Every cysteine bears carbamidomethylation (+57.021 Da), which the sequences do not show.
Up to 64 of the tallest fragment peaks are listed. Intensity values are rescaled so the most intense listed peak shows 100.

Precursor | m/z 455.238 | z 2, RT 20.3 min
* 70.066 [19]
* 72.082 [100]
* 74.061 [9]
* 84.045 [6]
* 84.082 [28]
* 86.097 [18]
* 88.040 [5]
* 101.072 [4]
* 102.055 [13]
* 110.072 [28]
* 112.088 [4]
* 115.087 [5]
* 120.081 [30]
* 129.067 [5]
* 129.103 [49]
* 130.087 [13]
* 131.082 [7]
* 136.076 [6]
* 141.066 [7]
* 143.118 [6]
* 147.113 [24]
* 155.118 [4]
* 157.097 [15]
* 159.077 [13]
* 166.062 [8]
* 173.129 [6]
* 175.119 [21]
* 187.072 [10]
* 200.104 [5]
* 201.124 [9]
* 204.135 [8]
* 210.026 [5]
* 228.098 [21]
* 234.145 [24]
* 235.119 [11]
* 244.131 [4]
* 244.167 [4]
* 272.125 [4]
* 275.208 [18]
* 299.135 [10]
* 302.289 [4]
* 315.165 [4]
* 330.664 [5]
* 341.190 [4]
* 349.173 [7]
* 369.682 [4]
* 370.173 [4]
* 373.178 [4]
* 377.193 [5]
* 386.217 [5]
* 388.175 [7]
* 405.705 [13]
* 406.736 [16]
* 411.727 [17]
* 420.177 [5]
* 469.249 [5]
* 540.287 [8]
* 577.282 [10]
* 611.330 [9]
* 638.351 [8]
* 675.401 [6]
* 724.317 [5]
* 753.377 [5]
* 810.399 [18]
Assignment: VGDTFDKK [99%]
Modifications: none
Monoisotopic mass: 908.4603 Da
Intensity explained: 45%
Bond coverage: 5 of 7
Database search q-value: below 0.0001
Protein match: Uncharacterized protein (Esi_0372_0025, D8LLU5)
Location: 5-12
Species: Ectocarpus siliculosus
Order not fixed by the main ion series: T4-D6
Assignments:
- 72.082: V immonium
- 74.061: T immonium
- 84.082: K-NH3 immonium
- 88.040: D immonium
- 120.081: F immonium
- 129.103: a2+
- 130.087: y1-NH3+
- 147.113: y1+
- 157.097: b2+
- 244.131: a3+
- 272.125: b3+
- 275.208: y2+
- 377.193: y6++
- 405.705: y7++
- 638.351: y5+
- 753.377: y6+
- 810.399: y7+

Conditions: The sample analysed here came from Ectocarpus siliculosus. Proteins were digested with trypsin. Note that the data were acquired on Q Exactive HF-X with HCD fragmentation.